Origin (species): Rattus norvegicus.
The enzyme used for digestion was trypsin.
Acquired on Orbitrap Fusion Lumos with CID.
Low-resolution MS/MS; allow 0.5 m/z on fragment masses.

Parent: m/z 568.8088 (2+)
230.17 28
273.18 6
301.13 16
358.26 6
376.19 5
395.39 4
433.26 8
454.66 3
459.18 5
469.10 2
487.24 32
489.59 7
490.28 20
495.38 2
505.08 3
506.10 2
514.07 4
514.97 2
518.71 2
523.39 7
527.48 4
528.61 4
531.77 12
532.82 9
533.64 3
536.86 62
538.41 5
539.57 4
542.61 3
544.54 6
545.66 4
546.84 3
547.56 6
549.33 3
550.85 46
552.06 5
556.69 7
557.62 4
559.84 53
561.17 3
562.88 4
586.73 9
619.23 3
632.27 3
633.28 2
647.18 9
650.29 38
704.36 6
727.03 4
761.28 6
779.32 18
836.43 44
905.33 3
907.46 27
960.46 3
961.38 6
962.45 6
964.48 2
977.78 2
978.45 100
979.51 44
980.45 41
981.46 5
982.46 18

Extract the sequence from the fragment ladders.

The precursor sits at m/z 568.8088 with charge 2+, so the neutral mass is 1135.603 Da.

y ions in order from the C-terminus, measured from water plus a proton (19.018):
y1 376.19: +357.17 = K(+229.16)
y2 433.26: +57.07 = G
y3 490.28: +57.02 = G
y4 650.29: +160.01 = C(+57.02)
y5 779.32: +129.03 = E
y6 836.43: +57.11 = G
Interval from the last y ion to the full peptide (MH+): 300.18 = A with the terminal +229.16

b ladder (N-terminus first), start = proton (1.007):
b1 301.13: +300.12 = A with the terminal +229.16
b(n) 487.24: +186.11 = a gap that could be W, or A + D, or E + G, or S + V
b(n) 647.18: +159.94 = C(+57.02)
b(n) 704.36: +57.18 = G
End of the b ladder to MH+ - H2O: 414.24 = a gap that could be G + K(+229.16)

So the match is [+229.1629]-AGEC[+57.0215]GGK[+229.1629], and its mass works out to 1135.606 Da.

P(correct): 0.99
Interpreted peaks: {"376.19": "y1+", "433.26": "y2+", "490.28": "y3+", "650.29": "y4+", "779.32": "y5+", "836.43": "y6+", "301.13": "b1+", "487.24": "b3+", "647.18": "b4+", "704.36": "b5+", "632.27": "y4-H2O+", "273.18": "a1+", "459.18": "a3+", "619.23": "a4+", "559.84": "p-H2O++"}